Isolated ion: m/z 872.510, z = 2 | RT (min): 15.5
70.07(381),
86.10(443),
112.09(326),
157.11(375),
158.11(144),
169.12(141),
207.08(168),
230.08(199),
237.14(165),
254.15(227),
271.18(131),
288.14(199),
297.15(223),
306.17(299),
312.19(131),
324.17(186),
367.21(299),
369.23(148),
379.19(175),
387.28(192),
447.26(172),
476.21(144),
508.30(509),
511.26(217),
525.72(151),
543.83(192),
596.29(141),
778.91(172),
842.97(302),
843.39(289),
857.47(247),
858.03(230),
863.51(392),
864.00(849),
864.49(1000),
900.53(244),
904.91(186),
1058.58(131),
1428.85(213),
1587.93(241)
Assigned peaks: 387.28 (y3 +VLR) | 1587.93 (y16) | 508.30 (b10²⁺) | 543.83 (b11²⁺ +A) | 157.11 (y1-H2O) | 271.18 (y2-NH3) | 237.14 (b2-NH3) | 863.51 (p-H2O²⁺) | 864.00 (p-NH3²⁺) | 297.15 (int(PQA)) | 70.07 (immonium P) | 86.10 (immonium L/I) | 112.09 (immonium R-NH3)
Best candidate: RPQAPVAPVVASPSVLR
Confidence in the match: fairly confident
Chemical formula: C78H134N24O21
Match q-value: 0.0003
Neutral mass: 1743.005 Da
Residues whose order the peaks leave open: P2-V10, S12-S14, V15-R17

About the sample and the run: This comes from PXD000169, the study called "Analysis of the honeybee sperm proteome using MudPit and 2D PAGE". Sample origin: Apis mellifera. Experimental condition: material: sperm; time: adult male, 2-3 weeks after emergence; method: MudPIT, strong cation exchange then C18, Agilent QTOF. The proteins had been digested by trypsin.